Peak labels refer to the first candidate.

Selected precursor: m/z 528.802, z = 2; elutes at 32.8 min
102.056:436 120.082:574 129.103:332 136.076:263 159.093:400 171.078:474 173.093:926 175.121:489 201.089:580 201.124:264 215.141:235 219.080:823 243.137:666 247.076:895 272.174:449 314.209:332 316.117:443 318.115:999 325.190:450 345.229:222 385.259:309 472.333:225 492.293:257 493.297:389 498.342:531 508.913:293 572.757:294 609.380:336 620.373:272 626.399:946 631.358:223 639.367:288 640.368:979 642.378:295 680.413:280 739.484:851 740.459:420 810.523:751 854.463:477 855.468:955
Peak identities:
175.121,y1+
272.174,y2+
385.259,y3+
498.342,y4+
626.399,y5+
739.484,y6+
810.523,y7+
247.076,b2+
318.115,b3+
609.380,y5-NH3+
219.080,a2+
Plausible peptides:
1. DMALQILPR | very strong
PTMs: none; Chemical formula: C46H81N13O13S; Calculated monoisotopic mass: 1055.5798 Da; Explained intensity: 38%; Protein: Threonine synthase (SAMN02745219_00187, A0A1M6ALV0); Location: 114-122; Observed mass: 1055.589 Da; Order taken from the database: D1-M2
Likely co-fragmented peptide: AEDVFFIGR [z=2] - b2+ 201.089, b3+ 316.117, y3+ 345.229, y4+ 492.293, y5+ 639.367

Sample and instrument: Sampled organism(s): Desulfofundulus sp. TPOSR. The study asks which enzymes a newly isolated thermophilic sulfate reducer uses to oxidise methanol, since its methyl transferase operon is incomplete. Cells were grown with sulfate and methanol, ethanol or lactate as electron donor, in medium with or without cobalt and vitamin B12, and whole-cell proteomes were compared by label-free quantification. Recorded for this sample: strain: TPOSR (DSM 110707); genome: GCF_011393055.1; material: cells; treatment: lactate (20 mM) as electron donor; time: mid-exponential phase. The digesting enzyme was trypsin. Spectra were recorded on Orbitrap Exploris 480 using HCD fragmentation.